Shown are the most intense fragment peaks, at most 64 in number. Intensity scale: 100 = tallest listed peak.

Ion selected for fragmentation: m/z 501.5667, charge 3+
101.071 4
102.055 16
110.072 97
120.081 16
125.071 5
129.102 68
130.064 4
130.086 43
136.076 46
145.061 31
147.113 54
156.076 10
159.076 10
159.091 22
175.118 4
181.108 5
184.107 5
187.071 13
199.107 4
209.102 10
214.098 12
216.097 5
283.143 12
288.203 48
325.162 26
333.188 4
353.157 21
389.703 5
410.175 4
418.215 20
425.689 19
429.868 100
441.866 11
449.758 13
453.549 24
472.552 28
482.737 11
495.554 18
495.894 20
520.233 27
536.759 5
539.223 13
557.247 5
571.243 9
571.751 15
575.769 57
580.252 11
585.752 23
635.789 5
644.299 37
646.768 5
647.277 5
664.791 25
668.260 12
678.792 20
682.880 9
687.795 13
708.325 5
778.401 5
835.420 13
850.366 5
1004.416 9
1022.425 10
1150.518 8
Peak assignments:
147.11,y1 +K
333.19,y2 +W
778.40,y6
389.70,y6^2
835.42,y7 +G
418.22,y7^2
482.74,y8^2 +E
1150.52,y10 +GE
575.77,y10^2
644.30,y11^2 +H
429.87,y11^3
453.55,y12^3 +A
708.33,y13^2 +G
472.55,y13^3
145.06,b2 +SG
216.10,b3 +A
353.16,b4 +H
410.18,b5 +G
539.22,b6 +E
668.26,b7 +E
520.23,b11^2
585.75,b12^2 +M
678.79,b13^2 +W
129.10,y1-18
130.09,y1-17
635.79,y11-17^2
1022.43,b11-17
325.16,a4
495.55,precursor-18^3
495.89,precursor-17^3
159.08,int(SA)
181.11,int(AH-28)
187.07,int(GE)
209.10,int(AH)
102.06,Imm-E
110.07,Imm-H
159.09,Imm-W
Proposed sequence: SGAHGEEGSARMWK
Match confidence: 0.99
Other possibilities: -
Calculated monoisotopic mass: 1501.6732 Da
Backbone bonds with an ion: 11 of 13
Order not shown by the fragments: S9-R11

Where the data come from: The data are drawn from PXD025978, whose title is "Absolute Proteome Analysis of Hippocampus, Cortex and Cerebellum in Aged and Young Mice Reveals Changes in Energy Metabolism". The sample comes from Mus musculus. The sample: strain: C57BL/10J; extract: SDS lysate, MED FASP LysC and trypsin digest. Digestion was done with trypsin. Instrument: Q Exactive HF; fragmentation: HCD.